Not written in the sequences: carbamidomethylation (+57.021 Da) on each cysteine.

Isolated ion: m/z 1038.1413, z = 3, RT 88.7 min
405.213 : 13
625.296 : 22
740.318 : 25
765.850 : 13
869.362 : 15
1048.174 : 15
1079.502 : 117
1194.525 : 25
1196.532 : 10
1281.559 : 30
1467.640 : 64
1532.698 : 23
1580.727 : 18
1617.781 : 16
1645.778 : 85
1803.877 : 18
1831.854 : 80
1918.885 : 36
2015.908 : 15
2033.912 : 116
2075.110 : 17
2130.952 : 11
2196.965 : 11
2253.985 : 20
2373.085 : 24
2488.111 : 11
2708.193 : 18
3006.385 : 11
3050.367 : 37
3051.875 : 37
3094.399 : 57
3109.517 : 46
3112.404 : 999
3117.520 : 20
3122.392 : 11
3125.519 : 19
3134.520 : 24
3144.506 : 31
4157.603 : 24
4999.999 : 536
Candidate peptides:
1) FKEPPPYGPMCDLLWSDPLEDYGTER (0.99)
Formula: C141H202N32O44S2; Matched intensity: 66%; Order not fixed by the main ion series: F1-E3, P4-Y7, P9-L13, Y22-G23, T24-R26
Ions assigned:
* 3112.404 = prec
* 1079.502 = y9
* 2033.912 = b17
* 1645.778 = b14
* 1831.854 = b15
* 1467.640 = y12
* 1918.885 = b16
* 1281.559 = y11
* 740.318 = y6
* 1194.525 = y10
* 2373.085 = b20
* 1532.698 = b13
* 625.296 = y5
* 2253.985 = y19
* 2708.193 = b23
* 1580.727 = y13
* 1617.781 = a14
* 869.362 = y7
* 2015.908 = b17-H2O
* 405.213 = b3
* 2196.965 = y18
* 2488.111 = b21
* 2130.952 = b18

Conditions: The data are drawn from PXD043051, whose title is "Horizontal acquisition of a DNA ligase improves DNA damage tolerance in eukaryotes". In terms of species, the sample is from Adineta vaga. The sample: material: whole animal soluble protein extract. Proteolysis was carried out with trypsin. Instrument used: timsTOF Pro.